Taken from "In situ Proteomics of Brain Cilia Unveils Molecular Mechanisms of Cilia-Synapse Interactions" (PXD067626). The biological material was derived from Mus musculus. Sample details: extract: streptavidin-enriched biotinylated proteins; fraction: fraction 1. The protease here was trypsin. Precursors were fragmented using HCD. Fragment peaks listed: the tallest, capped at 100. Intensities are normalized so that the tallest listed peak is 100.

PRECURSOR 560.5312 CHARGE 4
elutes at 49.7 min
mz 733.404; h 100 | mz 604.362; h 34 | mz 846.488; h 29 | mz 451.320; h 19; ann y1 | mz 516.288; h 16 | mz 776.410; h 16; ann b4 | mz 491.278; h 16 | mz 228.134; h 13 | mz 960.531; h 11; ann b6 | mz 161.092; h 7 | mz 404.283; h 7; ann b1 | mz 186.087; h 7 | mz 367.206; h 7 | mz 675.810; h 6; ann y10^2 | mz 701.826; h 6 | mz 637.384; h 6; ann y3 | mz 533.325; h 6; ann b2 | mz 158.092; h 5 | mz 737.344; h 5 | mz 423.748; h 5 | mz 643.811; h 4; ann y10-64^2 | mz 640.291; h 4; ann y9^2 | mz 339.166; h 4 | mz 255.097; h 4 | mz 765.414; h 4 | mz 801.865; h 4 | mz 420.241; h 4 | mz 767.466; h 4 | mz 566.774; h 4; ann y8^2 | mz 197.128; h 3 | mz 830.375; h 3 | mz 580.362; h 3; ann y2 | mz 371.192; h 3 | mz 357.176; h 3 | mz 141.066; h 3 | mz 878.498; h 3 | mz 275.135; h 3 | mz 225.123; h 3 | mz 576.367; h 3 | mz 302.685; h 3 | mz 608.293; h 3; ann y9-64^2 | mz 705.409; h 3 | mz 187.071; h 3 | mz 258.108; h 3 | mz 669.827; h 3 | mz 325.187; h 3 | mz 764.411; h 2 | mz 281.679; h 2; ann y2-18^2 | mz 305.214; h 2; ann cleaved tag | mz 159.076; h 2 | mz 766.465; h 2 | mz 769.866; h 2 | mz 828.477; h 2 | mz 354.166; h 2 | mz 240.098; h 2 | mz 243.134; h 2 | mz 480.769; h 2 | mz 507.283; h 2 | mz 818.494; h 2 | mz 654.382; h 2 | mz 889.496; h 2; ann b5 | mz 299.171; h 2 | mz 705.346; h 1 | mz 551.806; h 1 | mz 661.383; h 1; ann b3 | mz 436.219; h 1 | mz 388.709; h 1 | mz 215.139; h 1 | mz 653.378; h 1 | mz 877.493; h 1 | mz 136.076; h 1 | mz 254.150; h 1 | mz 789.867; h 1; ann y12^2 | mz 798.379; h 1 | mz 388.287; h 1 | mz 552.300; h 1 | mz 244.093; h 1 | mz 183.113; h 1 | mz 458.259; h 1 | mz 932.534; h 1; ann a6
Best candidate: [TMTpro]-VEQDLAM[Oxidation]GTDAEGEK[TMTpro] and a sodium ion in place of a proton (+21.982 Da), position not fixed by the fragments
How sure: probable
Protein match: Syntaxin-binding protein 1 (Stxbp1, O08599) | Residues: 368-382 | Organism: Mus musculus | Precursor neutral mass: 2238.096 Da